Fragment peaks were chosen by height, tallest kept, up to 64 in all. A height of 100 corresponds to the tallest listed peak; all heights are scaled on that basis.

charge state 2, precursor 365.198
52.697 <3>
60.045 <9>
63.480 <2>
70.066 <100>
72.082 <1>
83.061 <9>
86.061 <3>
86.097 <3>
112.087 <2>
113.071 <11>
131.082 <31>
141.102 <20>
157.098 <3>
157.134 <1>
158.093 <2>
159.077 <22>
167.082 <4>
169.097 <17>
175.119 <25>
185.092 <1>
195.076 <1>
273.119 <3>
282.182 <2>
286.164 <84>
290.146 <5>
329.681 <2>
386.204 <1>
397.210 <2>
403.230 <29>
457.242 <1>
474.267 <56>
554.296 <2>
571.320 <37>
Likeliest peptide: ASPADLR
Probability: 75%
Other candidates: ASPALDR [20%]
Precursor neutral mass: 728.381 Da
What each peak is for the first candidate:
y1	175.119
y3	403.230
y4	474.267
y5	571.320
y5++	286.164
y6++	329.681
b2	159.077
y1-NH3	158.093
y3-NH3	386.204
y4-NH3	457.242
y5-NH3	554.296
a2	131.082
int PA-CO	141.102
int SP-CO	157.098
int SP-H2O	167.082
int PA	169.097
int SP	185.092
int PADL	397.210
imm(S)	60.045
imm(P)	70.066
imm(L/I)	86.097
imm(R-NH3)	112.087

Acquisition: Digest: trypsin. Acquired with HCD fragmentation.